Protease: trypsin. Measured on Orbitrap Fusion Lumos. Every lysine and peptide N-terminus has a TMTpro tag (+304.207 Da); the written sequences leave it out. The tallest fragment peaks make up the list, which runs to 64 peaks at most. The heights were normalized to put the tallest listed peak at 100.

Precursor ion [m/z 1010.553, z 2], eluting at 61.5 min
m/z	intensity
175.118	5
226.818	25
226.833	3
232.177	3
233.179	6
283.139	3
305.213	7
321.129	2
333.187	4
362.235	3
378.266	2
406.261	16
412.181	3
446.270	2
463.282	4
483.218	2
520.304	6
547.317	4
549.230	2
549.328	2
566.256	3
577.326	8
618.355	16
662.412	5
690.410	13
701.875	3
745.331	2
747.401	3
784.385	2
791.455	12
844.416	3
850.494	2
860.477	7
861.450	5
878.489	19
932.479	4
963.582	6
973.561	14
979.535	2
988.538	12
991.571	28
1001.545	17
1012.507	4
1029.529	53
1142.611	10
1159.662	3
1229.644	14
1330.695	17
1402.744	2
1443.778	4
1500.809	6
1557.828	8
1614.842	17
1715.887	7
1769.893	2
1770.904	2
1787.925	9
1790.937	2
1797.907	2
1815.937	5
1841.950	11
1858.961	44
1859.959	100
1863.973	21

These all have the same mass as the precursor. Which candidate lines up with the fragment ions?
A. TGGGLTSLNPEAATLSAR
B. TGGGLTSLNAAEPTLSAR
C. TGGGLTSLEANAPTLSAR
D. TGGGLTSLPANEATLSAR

D, sequence TGGGLTSLPANEATLSAR.

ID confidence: firm, 99%
Annotated peaks: 175.12 = y1+ | 283.14 = int PAN | 305.21 = tag ion | 333.19 = y3+ | 378.27 = a1+ | 406.26 = b1+ | 412.18 = int PANE | 446.27 = y4+ | 463.28 = b2+ | 483.22 = int PANEA | 520.30 = b3+ | 547.32 = y5+ | 549.33 = a4+ | 577.33 = b4+ | 618.36 = y6+ | 662.41 = a5+ | 690.41 = b5+ | 747.40 = y7+ | 791.46 = b6+ | 844.42 = y8-NH3+ | 850.49 = a7+ | 860.48 = b7-H2O+ | 878.49 = b7+ | 932.48 = y9+ | 963.58 = a8+ | 973.56 = b8-H2O+ | 991.57 = b8+ | 1001.55 = prec-H2O++ | 1012.51 = y10-NH3+ | 1029.53 = y10+ | 1142.61 = y11+ | 1159.66 = b10+ | 1229.64 = y12+ | 1330.70 = y13+ | 1402.74 = b12+ | 1443.78 = y14+ | 1500.81 = y15+ | 1557.83 = y16+ | 1614.84 = y17+